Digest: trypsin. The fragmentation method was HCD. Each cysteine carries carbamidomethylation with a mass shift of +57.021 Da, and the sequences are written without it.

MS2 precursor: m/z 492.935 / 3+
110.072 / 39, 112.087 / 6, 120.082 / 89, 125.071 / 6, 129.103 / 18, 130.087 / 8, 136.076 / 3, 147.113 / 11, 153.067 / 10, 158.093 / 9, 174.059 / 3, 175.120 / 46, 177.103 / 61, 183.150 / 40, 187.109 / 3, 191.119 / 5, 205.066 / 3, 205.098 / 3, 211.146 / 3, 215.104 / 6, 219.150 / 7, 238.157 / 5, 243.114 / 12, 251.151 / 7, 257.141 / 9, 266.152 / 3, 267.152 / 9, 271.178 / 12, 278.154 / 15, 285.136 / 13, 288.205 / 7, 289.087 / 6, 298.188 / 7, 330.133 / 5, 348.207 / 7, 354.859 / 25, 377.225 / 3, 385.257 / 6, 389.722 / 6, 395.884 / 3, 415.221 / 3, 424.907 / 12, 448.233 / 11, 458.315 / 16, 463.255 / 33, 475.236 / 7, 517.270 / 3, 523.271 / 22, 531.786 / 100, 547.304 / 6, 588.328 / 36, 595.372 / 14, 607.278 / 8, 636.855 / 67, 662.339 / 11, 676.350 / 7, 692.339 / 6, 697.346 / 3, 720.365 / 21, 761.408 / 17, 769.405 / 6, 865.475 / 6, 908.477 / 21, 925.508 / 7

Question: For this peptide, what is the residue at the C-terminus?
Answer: The residue is arginine (R).

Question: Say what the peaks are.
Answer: 175.120 -> y1 +R; 389.722 -> y6++; 925.508 -> y7 +F; 463.255 -> y7++; 531.786 -> y8++ +H; 588.328 -> y9++ +I; 636.855 -> y10++ +P; 424.907 -> y10+++; 205.098 -> b2 +GF; 158.093 -> y1-NH3; 662.339 -> y5-NH3; 761.408 -> y6-NH3; 908.477 -> y7-NH3; 523.271 -> y8-NH3++; 177.103 -> a2; 183.150 -> int. PI-CO; 211.146 -> int. PI; 251.151 -> int. IH; 257.141 -> int. HF-CO; 285.136 -> int. HF; 348.207 -> int. PIH; 110.072 -> Imm-H; 112.087 -> Imm-R-NH3; 120.082 -> Imm-F; 136.076 -> Imm-Y

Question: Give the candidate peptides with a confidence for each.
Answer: GFPIHFVYRNAR (high)